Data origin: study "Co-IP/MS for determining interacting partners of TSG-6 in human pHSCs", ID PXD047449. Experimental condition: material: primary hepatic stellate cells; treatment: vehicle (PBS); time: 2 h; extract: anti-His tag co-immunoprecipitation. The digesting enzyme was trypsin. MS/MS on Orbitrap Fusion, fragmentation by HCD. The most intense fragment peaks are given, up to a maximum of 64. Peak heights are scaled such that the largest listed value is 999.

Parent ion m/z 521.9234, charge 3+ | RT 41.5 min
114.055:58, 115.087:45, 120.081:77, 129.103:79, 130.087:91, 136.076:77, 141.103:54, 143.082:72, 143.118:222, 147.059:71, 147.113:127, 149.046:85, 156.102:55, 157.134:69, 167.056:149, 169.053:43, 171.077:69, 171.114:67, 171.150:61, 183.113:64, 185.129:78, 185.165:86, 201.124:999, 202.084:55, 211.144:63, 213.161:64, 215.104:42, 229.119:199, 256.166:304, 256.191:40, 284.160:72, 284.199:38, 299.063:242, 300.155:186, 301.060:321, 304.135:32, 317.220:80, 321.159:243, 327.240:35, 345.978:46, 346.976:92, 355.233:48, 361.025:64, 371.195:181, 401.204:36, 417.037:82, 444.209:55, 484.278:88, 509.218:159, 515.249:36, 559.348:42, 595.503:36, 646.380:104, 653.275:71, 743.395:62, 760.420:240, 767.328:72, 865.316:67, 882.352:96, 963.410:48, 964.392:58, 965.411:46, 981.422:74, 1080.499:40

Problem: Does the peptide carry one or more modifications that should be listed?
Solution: Yes, the peptide is modified: propionamide on C14.

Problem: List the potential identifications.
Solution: DIAALVVDNGSGMC[Propionamide]K
How sure: 99%

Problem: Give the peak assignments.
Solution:
AA-CO internal 115.087
y1-H2O 129.103
y1-NH3 130.087
AA internal 143.082
y1 147.113
IA-CO internal 157.134
IA internal 185.129
LV-CO internal 185.165
a2 201.124
GSG internal 202.084
LV internal 213.161
VD internal 215.104
b2 229.119
IAA internal 256.166
ALV internal 284.199
b3 300.155
y2-NH3 304.135
y2 321.159
AALV internal 355.233
b4 371.195
b5 484.278
y4 509.218
y6 653.275
y7 767.328
y8-NH3 865.316
y8 882.352
y9-H2O 963.410
y9-NH3 964.392
y9 981.422
y10 1080.499

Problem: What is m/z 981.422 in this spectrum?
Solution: Ion y9 is the peak at m/z 981.422: the last 9 residues (VDNGSGMCK), charge 1+.

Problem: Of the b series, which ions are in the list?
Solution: b2, b3, b4 and b5.

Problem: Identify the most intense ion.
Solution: Identity of m/z 201.124: a2 - the first 2 residues (DI), charge 1+, minus CO.

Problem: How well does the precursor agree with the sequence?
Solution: The deviation from the calculated m/z of 521.9217 is +3.3 ppm.